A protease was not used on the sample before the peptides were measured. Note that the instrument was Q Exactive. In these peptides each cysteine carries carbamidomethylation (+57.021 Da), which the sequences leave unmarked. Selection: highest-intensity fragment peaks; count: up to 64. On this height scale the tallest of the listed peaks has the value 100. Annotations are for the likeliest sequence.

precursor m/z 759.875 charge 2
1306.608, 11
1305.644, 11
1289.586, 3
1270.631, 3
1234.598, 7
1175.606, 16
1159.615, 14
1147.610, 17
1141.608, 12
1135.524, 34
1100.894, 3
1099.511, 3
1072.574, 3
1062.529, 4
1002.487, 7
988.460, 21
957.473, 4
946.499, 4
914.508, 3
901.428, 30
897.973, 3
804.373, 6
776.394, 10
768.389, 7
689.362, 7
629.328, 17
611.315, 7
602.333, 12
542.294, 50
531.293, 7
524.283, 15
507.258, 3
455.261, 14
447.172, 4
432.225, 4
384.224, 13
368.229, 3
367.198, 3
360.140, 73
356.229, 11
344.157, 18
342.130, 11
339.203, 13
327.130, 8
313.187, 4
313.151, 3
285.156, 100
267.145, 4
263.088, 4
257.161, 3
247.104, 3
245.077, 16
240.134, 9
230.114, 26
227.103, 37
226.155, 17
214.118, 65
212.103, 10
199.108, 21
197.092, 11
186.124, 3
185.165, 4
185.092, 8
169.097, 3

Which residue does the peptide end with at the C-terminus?
That is aspartate (D).

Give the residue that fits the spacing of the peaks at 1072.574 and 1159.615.
Gap 87.041: serine (S), residue mass 87.032.

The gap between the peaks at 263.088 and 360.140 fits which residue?
The interval measures 97.052 and matches proline (P), residue mass 97.053.

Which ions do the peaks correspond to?
263.088 is y2 +ED; 360.140 is y3 +P; 447.172 is y4 +S; 804.373 is y8; 901.428 is y9 +P; 988.460 is y10 +S; 1135.524 is y11 +F; 1234.598 is y12 +V; 1305.644 is y13 +A; 214.118 is b2 +VN; 285.156 is b3 +A; 384.224 is b4 +V; 531.293 is b5 +F; 914.508 is b9; 1072.574 is b11 +AS; 1159.615 is b12 +S; 245.077 is y2-H2O; 342.130 is y3-H2O; 197.092 is b2-NH3; 267.145 is b3-H2O; 367.198 is b4-NH3; 1141.608 is b12-H2O; 186.124 is a2; 257.161 is a3; 356.229 is a4; 185.092 is internal SP; 199.108 is internal PE-CO; 212.103 is internal AAS-H2O; 226.155 is internal PK; 227.103 is internal PE; 230.114 is internal AAS; 313.187 is internal SPK; 368.229 is internal PKAA; 432.225 is internal NAVF; 455.261 is internal PKAAS; 542.294 is internal PKAASS

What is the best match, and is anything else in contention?
VNAVFSPKAASSPED
Confidence: near certain
Competing matches: none close

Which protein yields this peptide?
MyoD family inhibitor domain-containing protein (Mdfic, Q8BX65, Mus musculus), residues 152 to 166.